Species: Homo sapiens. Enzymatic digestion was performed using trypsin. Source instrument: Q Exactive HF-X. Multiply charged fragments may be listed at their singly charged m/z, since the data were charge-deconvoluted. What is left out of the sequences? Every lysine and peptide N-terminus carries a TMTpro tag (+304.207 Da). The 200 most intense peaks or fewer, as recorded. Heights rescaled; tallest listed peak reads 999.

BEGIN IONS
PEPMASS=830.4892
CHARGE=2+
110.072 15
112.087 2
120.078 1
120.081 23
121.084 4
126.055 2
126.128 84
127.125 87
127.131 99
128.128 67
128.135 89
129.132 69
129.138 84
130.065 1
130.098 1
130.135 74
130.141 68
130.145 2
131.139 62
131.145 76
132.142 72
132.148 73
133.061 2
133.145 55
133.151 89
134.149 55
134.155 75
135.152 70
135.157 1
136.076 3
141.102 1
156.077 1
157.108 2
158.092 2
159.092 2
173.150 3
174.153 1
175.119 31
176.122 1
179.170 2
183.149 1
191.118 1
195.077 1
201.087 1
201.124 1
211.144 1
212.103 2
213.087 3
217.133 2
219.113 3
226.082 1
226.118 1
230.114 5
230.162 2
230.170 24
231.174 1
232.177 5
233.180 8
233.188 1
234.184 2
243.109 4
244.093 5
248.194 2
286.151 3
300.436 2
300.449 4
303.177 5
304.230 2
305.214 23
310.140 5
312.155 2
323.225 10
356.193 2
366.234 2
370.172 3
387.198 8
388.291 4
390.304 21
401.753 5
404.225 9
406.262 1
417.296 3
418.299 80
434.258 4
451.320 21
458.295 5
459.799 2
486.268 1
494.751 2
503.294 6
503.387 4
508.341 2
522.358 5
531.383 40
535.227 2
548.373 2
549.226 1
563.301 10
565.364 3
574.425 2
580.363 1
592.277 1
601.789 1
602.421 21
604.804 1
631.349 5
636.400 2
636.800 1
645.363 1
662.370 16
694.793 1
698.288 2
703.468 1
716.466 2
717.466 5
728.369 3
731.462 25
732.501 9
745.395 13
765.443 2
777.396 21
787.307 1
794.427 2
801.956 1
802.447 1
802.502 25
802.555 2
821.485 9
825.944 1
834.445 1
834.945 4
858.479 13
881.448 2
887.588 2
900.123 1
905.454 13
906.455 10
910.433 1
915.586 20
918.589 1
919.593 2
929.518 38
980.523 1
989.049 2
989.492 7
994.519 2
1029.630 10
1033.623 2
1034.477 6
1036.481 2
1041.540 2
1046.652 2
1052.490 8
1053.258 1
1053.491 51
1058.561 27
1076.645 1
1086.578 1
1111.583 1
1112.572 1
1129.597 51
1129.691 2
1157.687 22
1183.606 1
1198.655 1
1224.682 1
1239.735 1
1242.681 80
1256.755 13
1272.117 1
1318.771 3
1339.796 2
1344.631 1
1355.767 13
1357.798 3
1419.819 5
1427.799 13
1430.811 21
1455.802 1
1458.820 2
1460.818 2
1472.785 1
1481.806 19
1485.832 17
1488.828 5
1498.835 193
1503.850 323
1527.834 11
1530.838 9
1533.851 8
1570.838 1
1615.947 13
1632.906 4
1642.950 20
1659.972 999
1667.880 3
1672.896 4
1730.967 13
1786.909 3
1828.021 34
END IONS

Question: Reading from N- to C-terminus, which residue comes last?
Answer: Residue: arginine (R).

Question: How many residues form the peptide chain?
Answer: 12 residues in total.

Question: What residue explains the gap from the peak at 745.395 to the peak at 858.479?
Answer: Here the gap is 113.084, a match for leucine or isoleucine (L/I) with its residue mass of 113.084.

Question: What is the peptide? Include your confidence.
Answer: LLAEALNQVTQR (confident, 99%)

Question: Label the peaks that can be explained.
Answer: 112.087 (imm(R-NH3)), 126.128 (reporter ion), 127.125 (reporter ion), 127.131 (reporter ion), 128.128 (reporter ion), 128.135 (reporter ion), 129.132 (reporter ion), 129.138 (reporter ion), 130.135 (reporter ion), 130.141 (reporter ion), 130.145 (reporter ion), 131.139 (reporter ion), 131.145 (reporter ion), 132.142 (reporter ion), 132.148 (reporter ion), 133.145 (reporter ion), 133.151 (reporter ion), 134.149 (reporter ion), 134.155 (reporter ion), 135.152 (reporter ion), 135.157 (reporter ion), 157.108 (y1-H2O), 158.092 (y1-NH3), 175.119 (y1), 176.122 (y1 iso1), 286.151 (y2-NH3), 303.177 (y2), 305.214 (cleaved tag), 356.193 (internal-LNQ), 387.198 (y3-NH3), 390.304 (a1), 404.225 (y3), 418.299 (b1), 486.268 (y4-NH3), 503.294 (y4), 503.387 (a2), 531.383 (b2), 574.425 (a3), 602.421 (b3), 631.349 (y5), 703.468 (a4), 728.369 (y6-NH3), 731.462 (b4), 745.395 (y6), 802.502 (b5), 821.485 (precursor-H2O^2), 858.479 (y7), 887.588 (a6), 915.586 (b6), 929.518 (y8), 1029.630 (b7), 1041.540 (y9-NH3), 1058.561 (y9), 1111.583 (y10-H2O), 1112.572 (y10-NH3), 1129.597 (y10), 1129.691 (a8), 1157.687 (b8), 1224.682 (y11-H2O), 1239.735 (b9-NH3), 1242.681 (y11), 1256.755 (b9), 1339.796 (b10-H2O), 1357.798 (b10), 1659.972 (precursor)

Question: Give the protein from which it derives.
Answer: Protein kinase C delta type (PRKCD, Q05655), residues 286 to 297.